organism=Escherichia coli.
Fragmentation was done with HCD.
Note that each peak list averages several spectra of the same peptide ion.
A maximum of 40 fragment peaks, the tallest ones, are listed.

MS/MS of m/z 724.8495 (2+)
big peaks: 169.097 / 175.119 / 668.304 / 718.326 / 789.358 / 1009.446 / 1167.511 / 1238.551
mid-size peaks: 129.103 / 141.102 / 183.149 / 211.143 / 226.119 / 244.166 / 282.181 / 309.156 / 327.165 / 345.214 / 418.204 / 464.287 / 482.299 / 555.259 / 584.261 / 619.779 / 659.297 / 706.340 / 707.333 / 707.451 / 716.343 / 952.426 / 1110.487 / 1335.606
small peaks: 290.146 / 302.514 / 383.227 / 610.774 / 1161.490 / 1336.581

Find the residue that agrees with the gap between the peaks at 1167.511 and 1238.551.
Gap of 71.040 observed, consistent with residue mass 71.037 for alanine (A).

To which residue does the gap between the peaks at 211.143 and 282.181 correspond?
The gap is 71.038, which matches alanine (A), residue mass 71.037.

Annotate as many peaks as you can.
y12²⁺ 668.304, y11 1238.551, y8 1009.446, y10 1167.511, y6 789.358, y1 175.119, int PA 169.097, y5 718.326, int PAG 226.119, y7 952.426, y10²⁺ 584.261, y4 555.259, b2 211.143, y9 1110.487, int PA-CO 141.102, y12-H2O²⁺ 659.297, a2 183.149, y11²⁺ 619.779, b3 282.181, y12 1335.606, int PAGT 327.165, y3 418.204, y2 290.146, y11-H2O²⁺ 610.774

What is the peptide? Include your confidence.
  IPAGTGYAYHQDR - 0.99

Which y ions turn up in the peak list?
y1, y2, y3, y4, y5, y6, y7, y8, y9, y10, y11 and y12.

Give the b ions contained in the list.
b2 and b3.